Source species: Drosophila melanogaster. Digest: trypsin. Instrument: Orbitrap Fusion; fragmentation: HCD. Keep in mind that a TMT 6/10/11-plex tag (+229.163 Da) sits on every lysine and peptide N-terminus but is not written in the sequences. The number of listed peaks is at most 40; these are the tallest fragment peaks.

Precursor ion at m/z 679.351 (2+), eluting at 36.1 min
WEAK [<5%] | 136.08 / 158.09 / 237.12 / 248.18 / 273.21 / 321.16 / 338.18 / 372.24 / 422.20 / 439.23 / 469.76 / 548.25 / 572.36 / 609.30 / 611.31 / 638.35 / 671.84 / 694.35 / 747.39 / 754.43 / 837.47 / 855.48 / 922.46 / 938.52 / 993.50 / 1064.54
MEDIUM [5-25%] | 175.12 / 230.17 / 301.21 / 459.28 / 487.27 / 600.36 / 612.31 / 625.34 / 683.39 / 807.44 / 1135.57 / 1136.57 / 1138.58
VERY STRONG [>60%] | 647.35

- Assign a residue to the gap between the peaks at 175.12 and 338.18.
  The two peaks differ by 163.06; this matches tyrosine (Y), residue mass 163.06.

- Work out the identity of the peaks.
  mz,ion
175.12,y1 +R
338.18,y2 +Y
439.23,y3 +T
611.31,y5 +AT
301.21,b1 +A
372.24,b2 +A
487.27,b3 +D
600.36,b4 +L
747.39,b5 +M[+15.9949]
158.09,y1-NH3
321.16,y2-NH3
422.20,y3-NH3
694.35,y6-CH4SO
807.44,y7-CH4SO
922.46,y8-CH4SO
993.50,y9-CH4SO
683.39,b5-CH4SO
754.43,b6-CH4SO
855.48,b7-CH4SO
273.21,a1
459.28,a3
572.36,a4
647.35,precursor-CH4SO²⁺
136.08,Y immonium
230.17,intact tag

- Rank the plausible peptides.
  AADLM[+15.9949]ATTYR [high]

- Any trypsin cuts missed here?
  No site was missed.

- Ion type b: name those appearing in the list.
  b1, b2, b3, b4 and b5.